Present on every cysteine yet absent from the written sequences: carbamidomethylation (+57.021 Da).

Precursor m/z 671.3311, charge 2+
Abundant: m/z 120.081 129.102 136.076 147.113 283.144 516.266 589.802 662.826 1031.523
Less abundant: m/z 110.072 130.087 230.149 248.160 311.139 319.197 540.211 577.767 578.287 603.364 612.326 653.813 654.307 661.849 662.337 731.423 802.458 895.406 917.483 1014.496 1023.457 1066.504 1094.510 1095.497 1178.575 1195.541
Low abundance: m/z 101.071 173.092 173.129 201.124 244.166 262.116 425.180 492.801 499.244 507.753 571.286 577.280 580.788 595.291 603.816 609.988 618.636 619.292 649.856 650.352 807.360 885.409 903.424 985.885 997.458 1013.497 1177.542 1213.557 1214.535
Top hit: YFNDAQRQATK
Conf.: almost certain, 99%
Next best: none
Chemical formula: C58H88N18O19 | Theoretical neutral mass: 1340.6473 Da | Error: +0.2 ppm | Share of listed intensity explained: 81% | Backbone bonds with an ion: 10 of 10 | Organism: Homo sapiens | Stretches of unproven order: none
Ion assignments: 147.11 -> y1 | 248.16 -> y2 | 319.20 -> y3 | 603.36 -> y5 | 731.42 -> y6 | 802.46 -> y7 | 917.48 -> y8 | 1031.52 -> y9 | 516.27 -> y9^2 | 1178.58 -> y10 | 589.80 -> y10^2 | 311.14 -> b2 | 425.18 -> b3 | 540.21 -> b4 | 895.41 -> b7 | 1023.46 -> b8 | 1094.51 -> b9 | 1195.54 -> b10 | 129.10 -> y1-18 | 130.09 -> y1-17 | 230.15 -> y2-18 | 1013.50 -> y9-18 | 1014.50 -> y9-17 | 507.75 -> y9-17^2 | 580.79 -> y10-18^2 | 1177.54 -> b10-18 | 283.14 -> a2 | 1066.50 -> a9 | 662.34 -> p-18^2 | 662.83 -> p-17^2 | 173.09 -> internal AT | 101.07 -> immonium Q | 120.08 -> immonium F | 136.08 -> immonium Y

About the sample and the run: The origin of the sample is Homo sapiens. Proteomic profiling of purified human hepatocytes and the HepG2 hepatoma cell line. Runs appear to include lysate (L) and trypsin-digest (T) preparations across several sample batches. Sample details: method: Q Exactive, LC-MS/MS. How were the ions fragmented? By HCD.